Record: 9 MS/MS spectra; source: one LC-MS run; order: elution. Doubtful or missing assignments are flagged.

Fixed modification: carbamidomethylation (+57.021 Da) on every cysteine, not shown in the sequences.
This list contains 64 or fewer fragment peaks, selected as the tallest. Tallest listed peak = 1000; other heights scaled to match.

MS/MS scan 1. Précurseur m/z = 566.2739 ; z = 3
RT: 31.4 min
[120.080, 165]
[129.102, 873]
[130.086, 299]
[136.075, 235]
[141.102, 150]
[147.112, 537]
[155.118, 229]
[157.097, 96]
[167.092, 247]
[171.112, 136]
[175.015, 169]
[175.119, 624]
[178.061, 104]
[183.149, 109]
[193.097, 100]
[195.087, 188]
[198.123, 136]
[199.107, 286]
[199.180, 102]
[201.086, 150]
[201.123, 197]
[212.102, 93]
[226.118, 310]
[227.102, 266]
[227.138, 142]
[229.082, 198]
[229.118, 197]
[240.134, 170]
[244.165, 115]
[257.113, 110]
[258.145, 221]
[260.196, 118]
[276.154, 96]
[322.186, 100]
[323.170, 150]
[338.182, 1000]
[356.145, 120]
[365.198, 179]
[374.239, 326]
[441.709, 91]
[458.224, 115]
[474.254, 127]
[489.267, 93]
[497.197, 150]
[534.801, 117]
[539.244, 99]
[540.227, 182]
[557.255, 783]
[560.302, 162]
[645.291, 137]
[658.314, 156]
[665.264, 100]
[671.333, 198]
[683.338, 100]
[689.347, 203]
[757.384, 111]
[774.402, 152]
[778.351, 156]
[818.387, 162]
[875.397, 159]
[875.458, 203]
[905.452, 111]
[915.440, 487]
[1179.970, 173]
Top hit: [Delta:H(2)C(2)]-KEASDPQPEEADGGLK (favoured)
Annotated peaks: y1-H2O (129.102) | b5 (557.255) | y1 (147.112) | y9 (915.440) | y4 (374.239) | y1-NH3 (130.086) | b1 (155.118) | y7 (689.347) | y7-H2O (671.333) | b5-NH3 (540.227) | y6 (560.302) | y8 (818.387) | int PQP (323.170) | int PEE (356.145) | y2 (260.196) | y9²⁺ (458.224) | b5-H2O (539.244) | y5 (489.267)

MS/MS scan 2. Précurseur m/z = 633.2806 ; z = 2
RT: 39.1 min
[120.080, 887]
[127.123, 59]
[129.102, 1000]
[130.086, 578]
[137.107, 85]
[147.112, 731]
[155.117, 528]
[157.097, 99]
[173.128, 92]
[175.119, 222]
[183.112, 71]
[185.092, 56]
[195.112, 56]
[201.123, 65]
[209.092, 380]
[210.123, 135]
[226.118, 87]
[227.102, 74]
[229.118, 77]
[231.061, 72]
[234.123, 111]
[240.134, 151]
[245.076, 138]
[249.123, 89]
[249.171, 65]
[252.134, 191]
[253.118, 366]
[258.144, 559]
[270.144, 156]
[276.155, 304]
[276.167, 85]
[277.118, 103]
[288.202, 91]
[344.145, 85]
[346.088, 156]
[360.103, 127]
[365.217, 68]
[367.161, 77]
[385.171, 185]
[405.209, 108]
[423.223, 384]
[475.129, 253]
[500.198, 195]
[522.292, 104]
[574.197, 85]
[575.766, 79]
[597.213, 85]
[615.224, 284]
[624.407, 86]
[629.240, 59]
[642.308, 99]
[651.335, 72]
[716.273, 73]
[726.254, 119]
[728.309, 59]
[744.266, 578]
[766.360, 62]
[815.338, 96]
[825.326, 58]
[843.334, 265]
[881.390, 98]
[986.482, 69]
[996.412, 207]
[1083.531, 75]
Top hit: [Delta:H(2)C(2)]-DKDDDEVFEK (probable)
Cleavages seen: 8 of 9
Annotated peaks: y1-H2O (129.102) | imm. F (120.080) | y1 (147.112) | y1-NH3 (130.086) | b6 (744.266) | y2-H2O (258.144) | y3 (423.223) | b2-NH3 (253.118) | y2 (276.155) | b5 (615.224) | b7 (843.334) | int DDDE (475.129) | y8 (996.412) | b4 (500.198) | b2-H2O (252.134) | b3 (385.171) | int DDD (346.088) | b2 (270.144) | int DE (245.076) | int DDE (360.103) | b6-H2O (726.254) | y3-H2O (405.209) | y4 (522.292) | int FE (277.118) | y7 (881.390) | a7 (815.338) | int FE-CO (249.123) | b5-H2O (597.213) | int DEV (344.145) | int EV (229.118) | b3-H2O (367.161) | a6 (716.273) | y5 (651.335) | int DD (231.061) | int EV-CO (201.123) | y6 (766.360) | b7-H2O (825.326)

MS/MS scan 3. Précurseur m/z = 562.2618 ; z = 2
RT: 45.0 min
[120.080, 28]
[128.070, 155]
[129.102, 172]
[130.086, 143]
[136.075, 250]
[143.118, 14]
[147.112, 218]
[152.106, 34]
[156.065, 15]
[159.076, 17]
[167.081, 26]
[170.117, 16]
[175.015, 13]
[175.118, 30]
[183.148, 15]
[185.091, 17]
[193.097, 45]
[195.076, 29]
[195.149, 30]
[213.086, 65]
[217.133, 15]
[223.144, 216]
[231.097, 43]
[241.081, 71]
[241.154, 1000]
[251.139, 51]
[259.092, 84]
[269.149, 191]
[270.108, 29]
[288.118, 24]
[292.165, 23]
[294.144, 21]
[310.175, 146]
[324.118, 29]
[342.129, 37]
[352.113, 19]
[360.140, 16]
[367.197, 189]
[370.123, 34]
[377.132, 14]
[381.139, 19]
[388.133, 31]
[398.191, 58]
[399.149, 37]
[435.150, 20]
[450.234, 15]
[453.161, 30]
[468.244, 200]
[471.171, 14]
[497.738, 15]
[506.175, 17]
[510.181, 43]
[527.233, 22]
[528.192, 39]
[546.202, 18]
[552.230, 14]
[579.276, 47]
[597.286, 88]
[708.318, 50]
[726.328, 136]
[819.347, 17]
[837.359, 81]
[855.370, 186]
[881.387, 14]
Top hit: [Delta:H(2)C(2)]-ELEEETGYK (probable)
Cleavages seen: 8 of 8
Annotated peaks: a2 (241.154) | imm. Y (136.075) | y1 (147.112) | y4 (468.244) | b2 (269.149) | y3 (367.197) | y7 (855.370) | y1-H2O (129.102) | a1 (128.070) | y2 (310.175) | y1-NH3 (130.086) | y6 (726.328) | y5 (597.286) | int EE (259.092) | y7-H2O (837.359) | int EE-H2O (241.081) | int ET-H2O (213.086) | b3 (398.191) | b2-H2O (251.139) | y6-H2O (708.318) | y5-H2O (579.276) | int ET (231.097) | int EET-H2O (342.129) | int EEE-H2O (370.123) | int EEE (388.133) | int ETG-H2O (270.108) | int ETG (288.118) | y2-H2O (292.165) | b4 (527.233) | int TG (159.076) | int EET (360.140) | b1 (156.065) | y4-H2O (450.234)

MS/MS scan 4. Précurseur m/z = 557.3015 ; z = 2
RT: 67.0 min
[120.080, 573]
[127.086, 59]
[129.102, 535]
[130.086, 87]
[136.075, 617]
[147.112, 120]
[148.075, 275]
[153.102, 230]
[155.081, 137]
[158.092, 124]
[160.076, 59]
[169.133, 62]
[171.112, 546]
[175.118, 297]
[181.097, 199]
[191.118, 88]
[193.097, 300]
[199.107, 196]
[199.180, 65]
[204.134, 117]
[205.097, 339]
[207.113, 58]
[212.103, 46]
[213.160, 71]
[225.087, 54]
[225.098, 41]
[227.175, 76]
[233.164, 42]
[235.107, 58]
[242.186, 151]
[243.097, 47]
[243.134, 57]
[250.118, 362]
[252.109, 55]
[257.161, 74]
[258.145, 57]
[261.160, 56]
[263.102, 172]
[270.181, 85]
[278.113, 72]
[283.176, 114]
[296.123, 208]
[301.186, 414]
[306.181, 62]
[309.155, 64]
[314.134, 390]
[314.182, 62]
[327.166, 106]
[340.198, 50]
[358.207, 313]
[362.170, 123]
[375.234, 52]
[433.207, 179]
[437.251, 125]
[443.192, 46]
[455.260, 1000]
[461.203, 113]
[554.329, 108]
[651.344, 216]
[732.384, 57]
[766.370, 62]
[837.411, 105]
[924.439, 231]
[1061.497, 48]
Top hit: [Delta:H(2)C(2)]-ATDFVVPGPGK (probable)
Cleavages seen: 9 of 10
Annotated peaks: y5 (455.260) | imm. F (120.080) | a2 (171.112) | y1-H2O (129.102) | y3 (301.186) | b3 (314.134) | y4 (358.207) | b3-H2O (296.123) | b2-H2O (181.097) | b2 (199.107) | a4 (433.207) | int DF (263.102) | int PG (155.081) | int DFV (362.170) | y1 (147.112) | y2 (204.134) | y3-H2O (283.176) | b4 (461.203) | y6 (554.329) | y1-NH3 (130.086) | int PGPG (309.155) | int PG-CO (127.086) | int DF-CO (235.107) | y4-H2O (340.198) | b4-H2O (443.192) | int GPG (212.103)

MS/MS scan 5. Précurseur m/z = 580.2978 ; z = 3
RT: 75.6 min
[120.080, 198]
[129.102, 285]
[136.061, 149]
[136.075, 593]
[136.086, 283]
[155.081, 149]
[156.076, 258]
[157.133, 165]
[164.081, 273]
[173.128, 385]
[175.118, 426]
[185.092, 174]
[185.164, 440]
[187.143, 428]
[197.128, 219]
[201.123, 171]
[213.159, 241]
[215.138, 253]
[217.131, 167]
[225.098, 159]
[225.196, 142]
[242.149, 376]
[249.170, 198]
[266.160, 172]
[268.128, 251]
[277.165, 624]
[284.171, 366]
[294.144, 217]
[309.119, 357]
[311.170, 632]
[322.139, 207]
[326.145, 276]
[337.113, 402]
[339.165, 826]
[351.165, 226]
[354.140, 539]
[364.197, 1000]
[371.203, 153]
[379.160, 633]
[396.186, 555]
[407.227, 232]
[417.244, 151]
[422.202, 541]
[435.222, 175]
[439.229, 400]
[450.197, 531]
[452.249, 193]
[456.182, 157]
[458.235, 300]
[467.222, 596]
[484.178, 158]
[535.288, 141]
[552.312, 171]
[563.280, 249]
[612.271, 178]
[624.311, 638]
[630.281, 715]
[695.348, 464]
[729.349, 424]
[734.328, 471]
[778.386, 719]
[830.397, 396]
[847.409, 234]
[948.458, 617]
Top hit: [Delta:H(2)C(2)]-HLSPYATLTVGDSSHK (probable)
Cleavages seen: 11 of 15
Annotated peaks: b3 (364.197) | b7-H2O (778.386) | y6 (630.281) | b5 (624.311) | b2 (277.165) | imm. Y (136.075) | b6 (695.348) | y7 (729.349) | y8 (830.397) | y2 (284.171) | y4 (458.235) | y1-H2O (129.102) | a1 (136.086) | b1 (164.081) | a2 (249.170) | y6-H2O (612.271) | y2-H2O (266.160) | y3 (371.203)

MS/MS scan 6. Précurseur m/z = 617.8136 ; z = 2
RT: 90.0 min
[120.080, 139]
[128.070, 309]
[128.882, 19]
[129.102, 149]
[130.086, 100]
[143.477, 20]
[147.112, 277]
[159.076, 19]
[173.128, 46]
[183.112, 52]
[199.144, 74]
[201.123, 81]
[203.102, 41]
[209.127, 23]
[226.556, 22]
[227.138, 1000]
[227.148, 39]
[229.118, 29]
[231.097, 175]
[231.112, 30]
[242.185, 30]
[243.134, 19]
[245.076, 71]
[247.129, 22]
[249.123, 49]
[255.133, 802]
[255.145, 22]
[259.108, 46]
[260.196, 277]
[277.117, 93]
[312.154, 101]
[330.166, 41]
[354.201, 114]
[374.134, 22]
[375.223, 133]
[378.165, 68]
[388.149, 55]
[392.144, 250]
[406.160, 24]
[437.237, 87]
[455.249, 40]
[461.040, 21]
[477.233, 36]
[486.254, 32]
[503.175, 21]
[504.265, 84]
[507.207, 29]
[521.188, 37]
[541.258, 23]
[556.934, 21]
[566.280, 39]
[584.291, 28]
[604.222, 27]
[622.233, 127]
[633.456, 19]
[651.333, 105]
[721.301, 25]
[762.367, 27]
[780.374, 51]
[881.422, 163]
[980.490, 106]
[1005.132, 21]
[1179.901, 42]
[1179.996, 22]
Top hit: [Delta:H(2)C(2)]-VEVTEFEDIK (probable)
Cleavages seen: 8 of 9
Annotated peaks: a2 (227.138) | b2 (255.133) | y1 (147.112) | y2 (260.196) | int FED (392.144) | int TE (231.097) | y7 (881.422) | y1-H2O (129.102) | imm. F (120.080) | y3 (375.223) | b3 (354.201) | y8 (980.490) | y5 (651.333) | int EVT-H2O (312.154) | y1-NH3 (130.086) | int EF (277.117) | b4-H2O (437.237) | y4 (504.265) | int VT (201.123) | int ED (245.076) | int TEF (378.165) | int EFE-H2O (388.149) | int VT-H2O (183.112) | y6 (780.374) | int EF-CO (249.123) | int VT-CO (173.128) | int EF-H2O (259.108) | int EVT (330.166) | int TE-CO (203.102) | b4 (455.249) | b5-H2O (566.280) | int EFED (521.188) | int VTEF (477.233) | y4-H2O (486.254) | y2-H2O (242.185) | int TEFE (507.207) | int EV (229.118) | b5 (584.291) | y6-H2O (762.367) | int EFE (406.160) | int FED-H2O (374.134)

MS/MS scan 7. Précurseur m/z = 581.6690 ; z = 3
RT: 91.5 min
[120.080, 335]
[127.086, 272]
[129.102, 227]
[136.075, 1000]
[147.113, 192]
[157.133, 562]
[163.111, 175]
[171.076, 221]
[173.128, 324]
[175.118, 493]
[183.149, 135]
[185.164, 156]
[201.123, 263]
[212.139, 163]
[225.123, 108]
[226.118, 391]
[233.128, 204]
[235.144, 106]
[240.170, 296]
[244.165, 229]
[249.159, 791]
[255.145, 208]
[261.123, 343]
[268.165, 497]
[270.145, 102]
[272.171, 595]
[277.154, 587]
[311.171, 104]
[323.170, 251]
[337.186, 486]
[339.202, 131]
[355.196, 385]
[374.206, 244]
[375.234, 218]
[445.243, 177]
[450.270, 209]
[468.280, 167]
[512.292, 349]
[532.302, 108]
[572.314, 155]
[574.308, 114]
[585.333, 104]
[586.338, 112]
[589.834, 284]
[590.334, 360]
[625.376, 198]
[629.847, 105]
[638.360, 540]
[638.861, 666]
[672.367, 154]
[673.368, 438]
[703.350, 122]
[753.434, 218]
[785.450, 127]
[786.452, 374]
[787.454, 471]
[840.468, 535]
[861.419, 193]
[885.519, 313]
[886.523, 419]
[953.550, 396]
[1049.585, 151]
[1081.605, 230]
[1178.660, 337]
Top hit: [Delta:H(2)C(2)]-IQSIPPQLSQLHSLR (probable)
Cleavages seen: 12 of 14
Annotated peaks: y11²⁺+i (638.861) | y11²⁺ (638.360) | y7 (840.468) | b2 (268.165) | y1 (175.118) | b3-H2O (337.186) | y8 (953.550) | b3 (355.196) | y10²⁺+i (590.334) | y4 (512.292) | y10 (1178.660) | b8-H2O (885.519) | a2 (240.170) | y10²⁺ (589.834) | int PPQ (323.170) | y9 (1081.605) | y3 (375.234) | y6 (753.434) | b4-H2O (450.270) | y5 (625.376) | b4 (468.280) | int PQL (339.202) | y9-H2O²⁺ (532.302) | y11-NH3²⁺ (629.847)

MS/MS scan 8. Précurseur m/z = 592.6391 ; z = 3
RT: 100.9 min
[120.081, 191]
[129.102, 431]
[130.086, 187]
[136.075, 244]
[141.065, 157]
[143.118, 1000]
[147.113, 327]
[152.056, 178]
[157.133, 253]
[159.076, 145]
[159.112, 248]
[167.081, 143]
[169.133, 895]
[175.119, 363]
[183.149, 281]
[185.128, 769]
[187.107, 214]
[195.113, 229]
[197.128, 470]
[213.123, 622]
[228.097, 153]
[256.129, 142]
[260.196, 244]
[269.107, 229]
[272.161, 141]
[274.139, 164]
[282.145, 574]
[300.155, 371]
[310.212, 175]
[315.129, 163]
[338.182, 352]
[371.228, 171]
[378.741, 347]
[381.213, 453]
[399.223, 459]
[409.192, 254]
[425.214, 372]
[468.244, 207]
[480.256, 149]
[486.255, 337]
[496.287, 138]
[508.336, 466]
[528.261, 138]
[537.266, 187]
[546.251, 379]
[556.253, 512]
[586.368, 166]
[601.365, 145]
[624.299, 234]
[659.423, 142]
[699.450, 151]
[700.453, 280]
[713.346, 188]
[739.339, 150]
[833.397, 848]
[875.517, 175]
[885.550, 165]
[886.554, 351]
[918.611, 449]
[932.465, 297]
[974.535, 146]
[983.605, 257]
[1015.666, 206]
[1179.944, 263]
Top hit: [Delta:H(2)C(2)]-VSSVSSSALVSSLHMMK (probable)
Cleavages seen: 9 of 16
Annotated peaks: y7 (833.397) | a2 (185.128) | b2 (213.123) | b3-H2O (282.145) | b4 (399.223) | b4-H2O (381.213) | y1-H2O (129.102) | y4 (546.251) | int SSLH (425.214) | b3 (300.155) | int SLH (338.182) | b5 (486.255) | y1 (147.113) | y8 (932.465) | y3 (409.192) | b2-H2O (195.113) | b5-H2O (468.244) | b8-H2O (713.346) | y1-NH3 (130.086) | a4 (371.228) | int SSV (274.139) | int SSV-H2O (256.129) | a3 (272.161)

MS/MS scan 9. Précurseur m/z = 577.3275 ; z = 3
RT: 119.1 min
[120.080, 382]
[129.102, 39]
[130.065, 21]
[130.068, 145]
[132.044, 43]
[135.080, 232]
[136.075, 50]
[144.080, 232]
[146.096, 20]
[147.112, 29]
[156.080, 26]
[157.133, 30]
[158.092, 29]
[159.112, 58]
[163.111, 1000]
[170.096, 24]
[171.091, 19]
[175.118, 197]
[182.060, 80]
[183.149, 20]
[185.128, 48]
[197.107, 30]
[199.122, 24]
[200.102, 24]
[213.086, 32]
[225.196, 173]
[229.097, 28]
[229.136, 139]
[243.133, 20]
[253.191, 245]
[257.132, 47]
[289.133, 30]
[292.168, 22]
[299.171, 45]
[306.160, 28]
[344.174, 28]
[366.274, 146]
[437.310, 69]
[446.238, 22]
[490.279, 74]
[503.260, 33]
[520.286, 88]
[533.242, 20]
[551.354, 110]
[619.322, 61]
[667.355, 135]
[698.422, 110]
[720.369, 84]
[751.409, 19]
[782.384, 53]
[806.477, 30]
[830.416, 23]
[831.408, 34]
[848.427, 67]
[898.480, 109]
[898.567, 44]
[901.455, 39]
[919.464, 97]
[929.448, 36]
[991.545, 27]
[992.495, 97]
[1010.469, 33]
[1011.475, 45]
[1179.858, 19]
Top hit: [Delta:H(2)C(2)]-ILLANFLAQTEALMR (probable)
Cleavages seen: 12 of 14
Annotated peaks: imm. F (120.080) | b2 (253.191) | y1 (175.118) | a2 (225.196) | b3 (366.274) | b6 (698.422) | b5 (551.354) | y8 (919.464) | y6 (720.369) | y4 (490.279) | b4 (437.310) | y7 (848.427) | y5 (619.322) | int LAN (299.171) | y8-H2O (901.455) | y7-NH3 (831.408) | y2-NH3 (289.133) | y1-NH3 (158.092) | y2 (306.160) | y7-H2O (830.416) | int LANF (446.238)

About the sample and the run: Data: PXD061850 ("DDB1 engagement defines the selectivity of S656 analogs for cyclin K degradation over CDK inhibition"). In terms of species, the sample is from Homo sapiens. Proteolysis was carried out with trypsin. Acquisition: HCD on Q Exactive HF.